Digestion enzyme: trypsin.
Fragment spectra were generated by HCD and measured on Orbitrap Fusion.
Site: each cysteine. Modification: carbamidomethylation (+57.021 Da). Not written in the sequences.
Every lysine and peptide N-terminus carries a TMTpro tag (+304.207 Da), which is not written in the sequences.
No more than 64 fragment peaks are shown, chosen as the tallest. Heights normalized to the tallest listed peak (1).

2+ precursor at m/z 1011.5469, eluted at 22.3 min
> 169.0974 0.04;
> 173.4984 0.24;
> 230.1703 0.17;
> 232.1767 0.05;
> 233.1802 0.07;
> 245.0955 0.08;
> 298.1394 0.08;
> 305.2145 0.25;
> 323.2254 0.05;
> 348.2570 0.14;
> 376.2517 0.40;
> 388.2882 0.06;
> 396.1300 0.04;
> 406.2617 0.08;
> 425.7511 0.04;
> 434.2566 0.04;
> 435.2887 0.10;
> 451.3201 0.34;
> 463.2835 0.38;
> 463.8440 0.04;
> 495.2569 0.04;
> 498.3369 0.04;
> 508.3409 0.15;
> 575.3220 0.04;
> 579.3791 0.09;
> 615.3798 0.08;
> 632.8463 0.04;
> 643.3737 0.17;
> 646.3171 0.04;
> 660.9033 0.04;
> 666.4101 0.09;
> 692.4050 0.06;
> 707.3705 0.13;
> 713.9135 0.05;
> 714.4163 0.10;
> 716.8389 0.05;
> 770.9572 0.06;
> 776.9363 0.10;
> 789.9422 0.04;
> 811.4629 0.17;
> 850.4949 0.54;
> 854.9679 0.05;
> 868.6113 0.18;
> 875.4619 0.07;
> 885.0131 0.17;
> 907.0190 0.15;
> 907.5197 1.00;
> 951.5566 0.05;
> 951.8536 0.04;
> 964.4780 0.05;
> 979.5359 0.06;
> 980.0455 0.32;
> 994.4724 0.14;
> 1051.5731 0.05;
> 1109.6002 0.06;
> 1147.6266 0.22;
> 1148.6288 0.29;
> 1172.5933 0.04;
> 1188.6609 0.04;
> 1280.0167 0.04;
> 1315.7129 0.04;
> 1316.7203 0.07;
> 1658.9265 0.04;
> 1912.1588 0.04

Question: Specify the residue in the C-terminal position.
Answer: Lysine [K].

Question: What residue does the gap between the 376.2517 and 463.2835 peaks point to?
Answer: The observed gap, 87.0318, agrees with the residue mass of serine (S), 87.0320.

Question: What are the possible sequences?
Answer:
1. ASPM[Oxidation]PAPAEPSSQK | 0.99

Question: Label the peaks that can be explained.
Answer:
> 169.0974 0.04 [?];
> 173.4984 0.24 [?];
> 230.1703 0.17 [?];
> 232.1767 0.05 [?];
> 233.1802 0.07 [?];
> 245.0955 0.08 [?];
> 298.1394 0.08 [int(PAE)];
> 305.2145 0.25 [whole tag];
> 323.2254 0.05 [?];
> 348.2570 0.14 [a1];
> 376.2517 0.40 [b1];
> 388.2882 0.06 [?];
> 396.1300 0.04 [?];
> 406.2617 0.08 [?];
> 425.7511 0.04 [?];
> 434.2566 0.04 [?];
> 435.2887 0.10 [a2];
> 451.3201 0.34 [y1];
> 463.2835 0.38 [b2];
> 463.8440 0.04 [?];
> 495.2569 0.04 [?];
> 498.3369 0.04 [?];
> 508.3409 0.15 [?];
> 575.3220 0.04 [?];
> 579.3791 0.09 [y2];
> 615.3798 0.08 [?];
> 632.8463 0.04 [?];
> 643.3737 0.17 [b4-CH4SO];
> 646.3171 0.04 [?];
> 660.9033 0.04 [?];
> 666.4101 0.09 [y3];
> 692.4050 0.06 [?];
> 707.3705 0.13 [b4];
> 713.9135 0.05 [?];
> 714.4163 0.10 [?];
> 716.8389 0.05 [?];
> 770.9572 0.06 [?];
> 776.9363 0.10 [?];
> 789.9422 0.04 [?];
> 811.4629 0.17 [b6-CH4SO];
> 850.4949 0.54 [y5];
> 854.9679 0.05 [?];
> 868.6113 0.18 [?];
> 875.4619 0.07 [b6];
> 885.0131 0.17 [?];
> 907.0190 0.15 [?];
> 907.5197 1.00 [?];
> 951.5566 0.05 [?];
> 951.8536 0.04 [?];
> 964.4780 0.05 [?];
> 979.5359 0.06 [y6];
> 980.0455 0.32 [?];
> 994.4724 0.14 [?];
> 1051.5731 0.05 [?];
> 1109.6002 0.06 [?];
> 1147.6266 0.22 [y8];
> 1148.6288 0.29 [y8 iso1];
> 1172.5933 0.04 [b9];
> 1188.6609 0.04 [?];
> 1280.0167 0.04 [?];
> 1315.7129 0.04 [y10];
> 1316.7203 0.07 [?];
> 1658.9265 0.04 [?];
> 1912.1588 0.04 [?]

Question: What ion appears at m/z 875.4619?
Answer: At m/z 875.4619: b6, corresponding to the first 6 residues (ASPMPA), charge 1+.

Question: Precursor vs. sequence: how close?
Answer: theoretical_mz=1011.5447; error=+2.2 ppm.